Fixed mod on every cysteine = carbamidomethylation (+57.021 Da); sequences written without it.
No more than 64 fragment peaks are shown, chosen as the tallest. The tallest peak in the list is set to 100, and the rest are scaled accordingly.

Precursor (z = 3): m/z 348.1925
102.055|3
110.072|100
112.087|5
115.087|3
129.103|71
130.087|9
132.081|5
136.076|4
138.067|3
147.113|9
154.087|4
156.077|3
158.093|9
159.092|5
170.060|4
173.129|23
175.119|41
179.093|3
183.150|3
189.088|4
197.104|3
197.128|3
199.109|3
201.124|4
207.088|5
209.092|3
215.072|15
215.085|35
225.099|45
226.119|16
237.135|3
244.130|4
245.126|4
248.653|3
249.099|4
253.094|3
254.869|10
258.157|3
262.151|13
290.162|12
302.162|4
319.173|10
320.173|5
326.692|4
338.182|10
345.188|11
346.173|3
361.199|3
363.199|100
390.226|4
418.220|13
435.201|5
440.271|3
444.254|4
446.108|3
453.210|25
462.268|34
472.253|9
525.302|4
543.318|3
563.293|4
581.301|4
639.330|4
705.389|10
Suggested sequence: HSIDKVTSR, 99%
Formula: C43H75N15O15
Backbone bonds with an ion: 7 of 8
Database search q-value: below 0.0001
Taxon: Homo sapiens
Measured neutral mass: 1041.556 Da
Order taken from the database: H1-S2
Ion assignments:
110.072 imm H
112.087 imm R-NH3
158.093 y1-NH3
173.129 internal-SI-CO
175.119 y1
189.088 internal-TS
197.104 a2
201.124 internal-SI
207.088 b2-H2O
225.099 b2
244.130 internal-DK
245.126 y2-NH3
262.151 y2
320.173 b3-H2O
338.182 b3
345.188 y3-H2O
346.173 y3-NH3
363.199 y3
435.201 b4-H2O
444.254 y4-H2O
453.210 b4
462.268 y4
563.293 b5-H2O
581.301 b5
705.389 y6

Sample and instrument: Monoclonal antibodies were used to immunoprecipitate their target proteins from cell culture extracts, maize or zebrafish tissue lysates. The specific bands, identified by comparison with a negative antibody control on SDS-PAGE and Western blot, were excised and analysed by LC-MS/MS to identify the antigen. Antibody cross-linked to CNBr-activated Sepharose 4B, pull-down from membrane or nuclear extracts; target band excised from Coomassie-stained SDS-PAGE, in-gel digested; LC-MS/MS on Q Exactive or LTQ Orbitrap Velos. Digestion of the proteins employed trypsin. Tandem mass spectra were obtained by HCD.